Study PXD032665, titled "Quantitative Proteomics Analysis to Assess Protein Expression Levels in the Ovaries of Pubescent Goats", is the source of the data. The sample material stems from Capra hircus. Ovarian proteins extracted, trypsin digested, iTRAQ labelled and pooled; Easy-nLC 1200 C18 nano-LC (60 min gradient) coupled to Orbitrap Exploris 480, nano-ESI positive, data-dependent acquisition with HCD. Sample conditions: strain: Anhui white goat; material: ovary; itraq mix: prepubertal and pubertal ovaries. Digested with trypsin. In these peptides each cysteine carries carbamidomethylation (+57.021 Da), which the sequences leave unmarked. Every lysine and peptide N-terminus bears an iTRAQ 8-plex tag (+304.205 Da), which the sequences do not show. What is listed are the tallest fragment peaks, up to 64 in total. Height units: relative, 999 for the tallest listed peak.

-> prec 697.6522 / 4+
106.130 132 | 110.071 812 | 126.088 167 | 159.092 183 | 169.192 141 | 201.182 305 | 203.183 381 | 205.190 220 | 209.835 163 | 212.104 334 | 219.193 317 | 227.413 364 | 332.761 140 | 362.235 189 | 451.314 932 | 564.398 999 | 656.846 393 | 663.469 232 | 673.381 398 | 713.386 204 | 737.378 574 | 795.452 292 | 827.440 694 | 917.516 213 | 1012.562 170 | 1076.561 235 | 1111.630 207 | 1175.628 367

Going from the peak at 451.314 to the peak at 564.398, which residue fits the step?
Between the peaks lies a gap of 113.084, matching leucine or isoleucine (L/I), for which the residue mass is 113.084.

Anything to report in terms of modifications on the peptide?
Yes, it bears oxidation on M2.

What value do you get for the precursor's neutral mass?
2786.580 Da, i.e. (m/z − 1.00728) × 4.

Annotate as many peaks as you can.
imm H at 110.071; internal PN at 212.104; b1 at 362.235; y1 at 451.314; y2 at 564.398; b9(2+) at 656.846; y3 at 663.469; b4-64 at 673.381; b10(2+) at 713.386; b4 at 737.378; b12(2+) at 827.440; b7-64 at 1012.562; b7 at 1076.561; b8-64 at 1111.630; b8 at 1175.628

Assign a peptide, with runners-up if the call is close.
GM[Oxidation]LDPLEVHLLDFPNIVIK
Assignment confidence: firm
Could also be: nothing close

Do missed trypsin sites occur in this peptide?
It has none.